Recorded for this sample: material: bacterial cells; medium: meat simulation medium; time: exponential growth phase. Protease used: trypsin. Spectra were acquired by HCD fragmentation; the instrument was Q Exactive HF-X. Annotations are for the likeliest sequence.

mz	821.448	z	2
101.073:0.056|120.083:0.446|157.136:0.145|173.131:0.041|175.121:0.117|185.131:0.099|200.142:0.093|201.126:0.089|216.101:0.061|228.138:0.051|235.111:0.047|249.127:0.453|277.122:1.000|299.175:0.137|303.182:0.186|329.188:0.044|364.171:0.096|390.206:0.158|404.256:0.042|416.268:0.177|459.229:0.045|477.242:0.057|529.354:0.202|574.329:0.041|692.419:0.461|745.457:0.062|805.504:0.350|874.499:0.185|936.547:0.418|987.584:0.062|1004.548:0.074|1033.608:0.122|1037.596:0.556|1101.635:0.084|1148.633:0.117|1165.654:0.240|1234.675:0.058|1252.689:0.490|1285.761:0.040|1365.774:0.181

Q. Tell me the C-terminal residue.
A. Arginine [R].

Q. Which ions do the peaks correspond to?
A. imm(Q) = 101.073, imm(F) = 120.083, int(LS-CO) = 173.131, y1 = 175.121, int(LS) = 201.126, int(SQ) = 216.101, a2 = 249.127, b2 = 277.122, y2 = 303.182, int(LSQ) = 329.188, b3 = 390.206, y3 = 416.268, b4-H2O = 459.229, b4 = 477.242, y4 = 529.354, y9-H2O^2 = 574.329, y5 = 692.419, y6 = 805.504, y7 = 936.547, y8 = 1037.596, y9-NH3 = 1148.633, y9 = 1165.654, y10-H2O = 1234.675, y10 = 1252.689, y11 = 1365.774

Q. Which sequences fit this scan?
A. FELSQTMIYLIQR
ID confidence: near certain

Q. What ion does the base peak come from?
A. At m/z 277.122: b2, corresponding to the first 2 residues (FE), charge 1+.

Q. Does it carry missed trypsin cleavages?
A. None present.